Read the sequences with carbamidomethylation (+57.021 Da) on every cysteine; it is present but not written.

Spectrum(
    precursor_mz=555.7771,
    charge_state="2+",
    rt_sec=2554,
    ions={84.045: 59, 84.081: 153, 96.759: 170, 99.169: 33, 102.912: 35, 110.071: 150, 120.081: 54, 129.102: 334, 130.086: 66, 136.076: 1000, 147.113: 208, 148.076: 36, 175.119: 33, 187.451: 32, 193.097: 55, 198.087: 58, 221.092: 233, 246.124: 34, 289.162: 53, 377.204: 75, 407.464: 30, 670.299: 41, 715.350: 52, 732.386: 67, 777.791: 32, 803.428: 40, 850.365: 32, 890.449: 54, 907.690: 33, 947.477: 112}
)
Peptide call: YGSAQQVTEK, 0.99
Theoretical neutral mass: 1109.5353 Da; Intensity explained: 75%; Bond coverage: 6 of 9; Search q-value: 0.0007; Measured neutral mass: 1109.540 Da; Residues the ladder does not order: Q5-V7, T8-E9
Fragment matches: 84.045: imm(E-H2O); 84.081: imm(K-NH3); 129.102: y1-H2O; 130.086: y1-NH3; 136.076: imm(Y); 147.113: y1; 193.097: a2; 221.092: b2; 377.204: y3; 715.350: y6-NH3; 732.386: y6; 803.428: y7; 890.449: y8; 947.477: y9

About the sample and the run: The material is from Trichoplax sp. H2. The sample: material: whole animals. For digestion, trypsin was used. MS instrument: Q Exactive | fragmentation: HCD.